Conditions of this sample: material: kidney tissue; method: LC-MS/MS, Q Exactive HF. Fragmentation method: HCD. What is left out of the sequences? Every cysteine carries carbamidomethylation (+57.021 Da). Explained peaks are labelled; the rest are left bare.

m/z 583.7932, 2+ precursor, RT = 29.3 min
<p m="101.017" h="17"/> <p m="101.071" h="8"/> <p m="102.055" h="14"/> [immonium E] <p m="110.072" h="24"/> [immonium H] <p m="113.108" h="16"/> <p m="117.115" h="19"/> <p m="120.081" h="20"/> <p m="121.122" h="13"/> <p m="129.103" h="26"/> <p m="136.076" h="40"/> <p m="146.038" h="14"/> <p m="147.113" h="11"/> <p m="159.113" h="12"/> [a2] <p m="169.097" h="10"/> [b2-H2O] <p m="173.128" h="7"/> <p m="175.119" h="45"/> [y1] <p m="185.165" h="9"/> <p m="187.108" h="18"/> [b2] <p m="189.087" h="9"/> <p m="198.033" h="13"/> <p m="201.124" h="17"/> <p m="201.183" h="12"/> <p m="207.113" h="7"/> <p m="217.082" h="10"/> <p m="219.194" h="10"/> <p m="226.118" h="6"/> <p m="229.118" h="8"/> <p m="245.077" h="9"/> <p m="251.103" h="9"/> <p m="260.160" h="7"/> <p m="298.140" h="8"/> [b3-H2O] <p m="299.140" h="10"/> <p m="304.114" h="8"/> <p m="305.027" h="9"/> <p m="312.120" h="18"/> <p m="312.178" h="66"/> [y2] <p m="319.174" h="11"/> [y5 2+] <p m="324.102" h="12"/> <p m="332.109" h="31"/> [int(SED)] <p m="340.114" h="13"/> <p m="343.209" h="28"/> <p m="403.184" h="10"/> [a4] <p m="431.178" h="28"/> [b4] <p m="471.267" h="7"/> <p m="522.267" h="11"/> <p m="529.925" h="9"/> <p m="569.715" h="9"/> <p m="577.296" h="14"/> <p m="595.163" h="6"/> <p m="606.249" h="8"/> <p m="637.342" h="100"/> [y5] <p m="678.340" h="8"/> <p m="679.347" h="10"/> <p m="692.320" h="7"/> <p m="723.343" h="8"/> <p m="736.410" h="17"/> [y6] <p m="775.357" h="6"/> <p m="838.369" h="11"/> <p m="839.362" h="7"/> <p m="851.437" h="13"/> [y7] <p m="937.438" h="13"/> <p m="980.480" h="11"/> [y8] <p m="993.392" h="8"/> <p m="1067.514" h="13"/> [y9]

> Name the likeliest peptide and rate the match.
VSEDVPLDHR - confident, 99%